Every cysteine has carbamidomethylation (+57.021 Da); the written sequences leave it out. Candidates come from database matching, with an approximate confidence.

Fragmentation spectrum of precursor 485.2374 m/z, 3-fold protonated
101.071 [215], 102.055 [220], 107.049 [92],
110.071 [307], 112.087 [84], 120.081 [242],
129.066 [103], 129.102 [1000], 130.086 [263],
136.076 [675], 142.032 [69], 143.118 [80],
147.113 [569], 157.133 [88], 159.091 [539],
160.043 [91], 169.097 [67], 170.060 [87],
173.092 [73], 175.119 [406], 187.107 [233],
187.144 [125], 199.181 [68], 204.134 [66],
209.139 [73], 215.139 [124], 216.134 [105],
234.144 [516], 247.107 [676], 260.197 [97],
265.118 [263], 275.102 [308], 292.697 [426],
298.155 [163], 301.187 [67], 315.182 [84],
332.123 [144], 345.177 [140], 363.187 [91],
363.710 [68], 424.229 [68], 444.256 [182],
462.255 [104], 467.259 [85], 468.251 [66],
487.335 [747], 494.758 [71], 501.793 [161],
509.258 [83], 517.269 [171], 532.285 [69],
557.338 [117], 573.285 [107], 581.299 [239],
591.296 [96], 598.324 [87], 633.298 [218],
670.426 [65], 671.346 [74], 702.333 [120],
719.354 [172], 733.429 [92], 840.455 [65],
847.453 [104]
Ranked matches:
1. EYGAWKQQ(+0.98)VESK (prob. 0.98)
Modified residues: deamidation on Q8
Monoisotopic mass: 1452.6885 Da
Error: +1.3 ppm
Bonds covered: 9 of 11
Source protein: Galectin-10 (CLC, Q05315)
Location: 68-79
Precursor neutral mass: 1452.690 Da
Residues whose order the peaks leave open: E1-Y2, G3-A4
Fragment annotation:
101.071 → immonium Q
102.055 → a1
129.066 → int. GA
129.102 → y1-H2O
130.086 → y1-NH3
136.076 → immonium Y
147.113 → y1
159.091 → immonium W
173.092 → y3-H2O++
216.134 → y2-H2O
234.144 → y2
265.118 → a2
275.102 → b2-H2O
315.182 → int. WK
332.123 → b3-H2O
345.177 → y3-H2O
363.187 → y3
424.229 → y7++
462.255 → y4
517.269 → y8++
573.285 → y5-H2O
581.299 → y10++
591.296 → y5
702.333 → y6-NH3
719.354 → y6
847.453 → y7

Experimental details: Source organism: Homo sapiens. The study explains cell-type-specific proliferative responses to erythropoietin through the abundance of AKT and ERK pathway proteins, combining quantitative measurements with mathematical modelling. This dataset is a label-free, proteome-wide quantification of unstimulated primary human erythroid progenitor (CFU-E) cells from three healthy donors. Copy numbers were estimated with the proteomic ruler method to parameterise the model. Recorded for this sample: strain: primary erythroid progenitor (CFU-E) cells; material: whole cell lysate; clinical group: healthy donor; treatment: unstimulated, growth factor deprived; method: label-free LC-MS/MS, Q Exactive. The peptides come from proteins digested with trypsin. The method of fragmentation was HCD.